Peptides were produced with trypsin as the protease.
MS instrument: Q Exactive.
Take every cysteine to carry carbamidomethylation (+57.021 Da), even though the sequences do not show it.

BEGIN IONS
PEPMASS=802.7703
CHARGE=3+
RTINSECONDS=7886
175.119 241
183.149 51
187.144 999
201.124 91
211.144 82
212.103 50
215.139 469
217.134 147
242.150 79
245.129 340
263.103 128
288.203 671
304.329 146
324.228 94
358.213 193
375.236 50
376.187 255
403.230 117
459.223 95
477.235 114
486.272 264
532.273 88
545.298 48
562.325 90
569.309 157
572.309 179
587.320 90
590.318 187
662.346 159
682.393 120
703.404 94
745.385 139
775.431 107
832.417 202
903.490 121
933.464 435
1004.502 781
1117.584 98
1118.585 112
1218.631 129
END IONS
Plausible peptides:
1) TLFDLIPFLQTIATSNVEDIR (prob. 0.99)
Modified residues: none
Elemental formula: C110H176N26O34
Calculated monoisotopic mass: 2405.2842 Da
Precursor mass error: +2.0 ppm
Explained intensity: 87%
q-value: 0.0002
Neutral mass: 2405.289 Da
Order taken from the database: T1-L2, F3-D4, P7-Q10, N16-V17
Peak labels: 175.119 y1; 288.203 y2; 403.230 y3; 532.273 y4; 745.385 y6; 832.417 y7; 933.464 y8; 1004.502 y9; 1117.584 y10; 1218.631 y11; 215.139 b2; 477.235 b4; 590.318 b5; 703.404 b6; 459.223 b4-H2O; 572.309 b5-H2O; 187.144 a2; 562.325 a5; 183.149 IP-CO internal; 211.144 IP internal; 217.134 PF-CO internal; 242.150 LQ internal; 245.129 PF internal; 263.103 FD internal; 324.228 LIP internal; 358.213 IPF internal; 376.187 LFD internal; 486.272 PFLQ internal; 587.320 PFLQT internal; 1118.585 y10 M+1